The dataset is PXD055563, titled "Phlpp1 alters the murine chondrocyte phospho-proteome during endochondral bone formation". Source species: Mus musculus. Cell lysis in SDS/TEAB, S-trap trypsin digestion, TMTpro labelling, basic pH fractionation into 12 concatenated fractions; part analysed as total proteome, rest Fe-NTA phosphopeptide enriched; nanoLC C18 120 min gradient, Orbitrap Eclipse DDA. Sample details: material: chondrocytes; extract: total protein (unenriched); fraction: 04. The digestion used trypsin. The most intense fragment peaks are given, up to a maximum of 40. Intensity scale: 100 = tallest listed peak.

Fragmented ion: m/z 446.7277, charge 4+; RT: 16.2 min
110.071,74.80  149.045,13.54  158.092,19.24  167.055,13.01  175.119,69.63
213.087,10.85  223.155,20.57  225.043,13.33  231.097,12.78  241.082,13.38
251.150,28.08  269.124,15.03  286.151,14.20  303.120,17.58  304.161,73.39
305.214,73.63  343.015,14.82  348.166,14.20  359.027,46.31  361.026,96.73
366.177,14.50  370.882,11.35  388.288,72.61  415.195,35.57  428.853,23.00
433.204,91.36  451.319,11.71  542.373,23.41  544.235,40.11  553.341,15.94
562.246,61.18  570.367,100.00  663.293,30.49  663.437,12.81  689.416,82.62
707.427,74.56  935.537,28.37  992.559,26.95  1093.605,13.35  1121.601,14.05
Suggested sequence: K[TMTpro]HHLDGETEEER - high
PTMs: a TMTpro tag on K1
Theoretical neutral mass: 1782.8821 Da
Share of listed intensity explained: 73%
Backbone bonds with an ion: 9 of 11
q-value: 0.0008
Organism: Mus musculus
Residues the ladder does not order: K1-H2, L4-D5
Peak labels: immonium H at 110.071; y1-NH3 at 158.092; y1 at 175.119; ET-H2O internal at 213.087; HL-CO internal at 223.155; ET internal at 231.097; HL internal at 251.150; y2-H2O at 286.151; y2 at 304.161; whole tag at 305.214; HLD internal at 366.177; y3-H2O at 415.195; y3 at 433.204; a2 at 542.373; y4-H2O at 544.235; b2-NH3 at 553.341; y4 at 562.246; b2 at 570.367; y5 at 663.293; b3-H2O at 689.416; b3 at 707.427; b5 at 935.537; b6 at 992.559; a7 at 1093.605; b7 at 1121.601